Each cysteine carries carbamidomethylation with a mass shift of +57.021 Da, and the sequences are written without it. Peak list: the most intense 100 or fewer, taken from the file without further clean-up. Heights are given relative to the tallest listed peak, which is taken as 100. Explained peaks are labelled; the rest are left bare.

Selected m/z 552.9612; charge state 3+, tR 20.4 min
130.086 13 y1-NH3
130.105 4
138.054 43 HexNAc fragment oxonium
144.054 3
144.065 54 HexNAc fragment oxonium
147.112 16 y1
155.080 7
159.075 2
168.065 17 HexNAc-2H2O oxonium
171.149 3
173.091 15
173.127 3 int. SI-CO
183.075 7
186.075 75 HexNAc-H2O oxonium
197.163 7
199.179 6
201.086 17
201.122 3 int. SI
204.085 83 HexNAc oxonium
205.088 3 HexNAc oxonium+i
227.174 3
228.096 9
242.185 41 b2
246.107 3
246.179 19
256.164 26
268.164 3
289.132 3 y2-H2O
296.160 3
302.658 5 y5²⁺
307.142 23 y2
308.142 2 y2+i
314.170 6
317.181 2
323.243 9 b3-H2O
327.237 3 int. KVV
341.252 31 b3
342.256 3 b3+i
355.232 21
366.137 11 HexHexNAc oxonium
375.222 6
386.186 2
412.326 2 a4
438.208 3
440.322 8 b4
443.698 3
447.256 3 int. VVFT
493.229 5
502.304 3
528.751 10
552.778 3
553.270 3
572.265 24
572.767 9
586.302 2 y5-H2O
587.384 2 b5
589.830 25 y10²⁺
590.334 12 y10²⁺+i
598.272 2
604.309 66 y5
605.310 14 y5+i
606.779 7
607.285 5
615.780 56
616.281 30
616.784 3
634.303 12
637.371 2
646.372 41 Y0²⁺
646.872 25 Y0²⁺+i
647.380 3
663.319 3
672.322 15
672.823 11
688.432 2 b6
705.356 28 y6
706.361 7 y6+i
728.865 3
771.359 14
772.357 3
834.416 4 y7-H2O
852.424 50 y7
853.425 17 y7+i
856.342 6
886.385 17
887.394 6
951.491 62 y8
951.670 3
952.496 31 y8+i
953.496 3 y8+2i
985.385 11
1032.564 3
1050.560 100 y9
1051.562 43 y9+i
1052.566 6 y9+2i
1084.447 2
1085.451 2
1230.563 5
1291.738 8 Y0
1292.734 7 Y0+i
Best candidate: IKVVFTPSICK and O-linked sugar of composition HexNAc1Hex1 (+365.132 Da), position not fixed by the fragments
Confidence in the match: strong, 90%
Measured neutral mass: 1655.862 Da

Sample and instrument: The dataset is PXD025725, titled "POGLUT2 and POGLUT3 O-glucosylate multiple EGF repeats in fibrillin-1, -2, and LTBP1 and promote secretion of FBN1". The sample under study is from Homo sapiens. Recorded for this sample: strain: HEK293T; material: recombinant protein purified from conditioned medium; genotype: wild type; protein: LTBP1. Enzyme used for proteolysis: trypsin. Mass spectrometer: Q Exactive. Fragmentation method: HCD.